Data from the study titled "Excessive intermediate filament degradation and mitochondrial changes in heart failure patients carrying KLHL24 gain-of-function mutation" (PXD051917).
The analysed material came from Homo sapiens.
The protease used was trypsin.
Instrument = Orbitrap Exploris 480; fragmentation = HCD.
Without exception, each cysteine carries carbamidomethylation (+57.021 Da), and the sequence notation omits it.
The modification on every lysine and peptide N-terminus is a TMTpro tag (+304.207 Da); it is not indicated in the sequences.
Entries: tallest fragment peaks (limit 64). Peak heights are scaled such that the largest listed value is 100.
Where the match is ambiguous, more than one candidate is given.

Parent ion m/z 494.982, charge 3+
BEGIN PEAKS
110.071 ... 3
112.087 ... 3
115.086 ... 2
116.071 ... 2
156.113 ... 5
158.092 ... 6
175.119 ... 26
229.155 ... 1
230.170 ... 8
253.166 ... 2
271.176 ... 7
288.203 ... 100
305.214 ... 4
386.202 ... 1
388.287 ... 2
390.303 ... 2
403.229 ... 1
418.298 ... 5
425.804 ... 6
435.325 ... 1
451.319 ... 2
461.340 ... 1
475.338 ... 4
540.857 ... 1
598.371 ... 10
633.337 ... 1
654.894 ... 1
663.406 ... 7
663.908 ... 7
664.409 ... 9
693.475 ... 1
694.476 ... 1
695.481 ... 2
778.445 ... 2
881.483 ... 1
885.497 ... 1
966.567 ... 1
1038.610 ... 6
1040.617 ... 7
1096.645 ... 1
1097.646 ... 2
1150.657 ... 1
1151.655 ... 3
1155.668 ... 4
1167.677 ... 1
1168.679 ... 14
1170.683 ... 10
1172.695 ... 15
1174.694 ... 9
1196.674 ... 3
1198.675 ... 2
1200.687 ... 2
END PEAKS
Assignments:
175.12 y1
288.20 y2
403.23 y3
633.34 y5
418.30 b1
425.80 b2++
475.34 b3++
540.86 b4++
598.37 b5++
158.09 y1-NH3
271.18 y2-NH3
386.20 y3-NH3
390.30 a1
778.45 KVMD internal
112.09 immonium R-NH3
305.21 whole tag
Candidates:
1. LKVMDLR, probability 99%
Modifications: only the fixed ones
Formula: C54[13C]14H121N13[15N]4O16S
Explained intensity: 56%
Bonds covered: 6 of 6
Organism: Homo sapiens